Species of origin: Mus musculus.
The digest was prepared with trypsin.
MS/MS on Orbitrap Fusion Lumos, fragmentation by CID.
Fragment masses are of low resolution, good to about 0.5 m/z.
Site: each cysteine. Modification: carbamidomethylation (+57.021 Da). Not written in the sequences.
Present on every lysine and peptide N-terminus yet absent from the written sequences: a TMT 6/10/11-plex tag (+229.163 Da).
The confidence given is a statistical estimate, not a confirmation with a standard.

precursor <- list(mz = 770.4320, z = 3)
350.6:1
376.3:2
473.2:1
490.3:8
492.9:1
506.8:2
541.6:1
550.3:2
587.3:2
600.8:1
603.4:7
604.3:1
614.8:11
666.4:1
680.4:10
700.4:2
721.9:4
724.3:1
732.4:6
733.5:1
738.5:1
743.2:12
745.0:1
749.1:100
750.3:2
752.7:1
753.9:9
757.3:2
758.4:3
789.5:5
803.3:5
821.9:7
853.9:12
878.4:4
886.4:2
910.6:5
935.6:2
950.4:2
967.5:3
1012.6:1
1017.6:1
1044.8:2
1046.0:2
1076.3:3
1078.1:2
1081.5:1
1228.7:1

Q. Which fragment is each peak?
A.
490.3 → y2
603.4 → y3
732.4 → y4
803.3 → y5
1081.5 → y7
757.3 → y11 2+
550.3 → b6 2+
1228.7 → b7
614.8 → b7 2+
680.4 → b8 2+
753.9 → b9 2+
789.5 → b10 2+
853.9 → b11 2+
910.6 → b12 2+
967.5 → b13 2+
604.3 → y3 iso1
733.5 → y4 iso1

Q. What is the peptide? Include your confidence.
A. KLPSQSEMM[Oxidation]AEINK
Probability correct: 95%

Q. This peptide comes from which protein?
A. Flavin-containing monooxygenase 5 (Fmo5, P97872), residues 398 to 411.